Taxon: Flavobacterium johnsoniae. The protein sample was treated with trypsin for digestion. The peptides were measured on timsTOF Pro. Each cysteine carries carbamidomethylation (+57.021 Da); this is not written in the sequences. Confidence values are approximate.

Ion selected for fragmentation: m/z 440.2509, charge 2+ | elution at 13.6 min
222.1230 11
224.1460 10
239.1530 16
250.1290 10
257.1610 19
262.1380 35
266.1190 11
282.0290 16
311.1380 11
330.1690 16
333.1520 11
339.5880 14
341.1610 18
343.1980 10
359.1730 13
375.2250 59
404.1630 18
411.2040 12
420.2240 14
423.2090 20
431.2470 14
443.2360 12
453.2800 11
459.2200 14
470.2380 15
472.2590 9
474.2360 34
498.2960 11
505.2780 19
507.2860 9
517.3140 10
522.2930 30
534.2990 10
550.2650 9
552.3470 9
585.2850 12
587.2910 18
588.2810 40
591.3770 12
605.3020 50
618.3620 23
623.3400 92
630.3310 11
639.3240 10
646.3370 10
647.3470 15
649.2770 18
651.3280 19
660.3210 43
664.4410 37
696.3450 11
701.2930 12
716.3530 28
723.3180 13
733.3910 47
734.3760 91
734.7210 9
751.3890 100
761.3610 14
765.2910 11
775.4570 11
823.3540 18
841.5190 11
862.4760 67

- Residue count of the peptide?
  Residues: 7.

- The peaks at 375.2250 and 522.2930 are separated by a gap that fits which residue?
  Observed difference: 147.0680. Matching residue: phenylalanine (F). Residue mass: 147.0684.

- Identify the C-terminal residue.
  Lysine (K)

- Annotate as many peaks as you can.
  262.14 (y2 +DK), 375.23 (y3 +L), 522.29 (y4 +F), 623.34 (y5 +T), 257.16 (b2 +KQ), 505.28 (b4 +TF), 618.36 (b5 +L), 733.39 (b6 +D), 734.38 (y6-NH3), 239.15 (b2-H2O), 431.25 (precursor-H2O(2+))

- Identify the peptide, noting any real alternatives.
  KQTFLDK
Match probability: 0.99
Runners-up: none found

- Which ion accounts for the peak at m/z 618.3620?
  The ion at m/z 618.3620 is b5, corresponding to the first 5 residues (KQTFL), charge 1+.

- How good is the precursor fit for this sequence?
  Referenced to the computed m/z of 440.2504, the error is +1.2 ppm.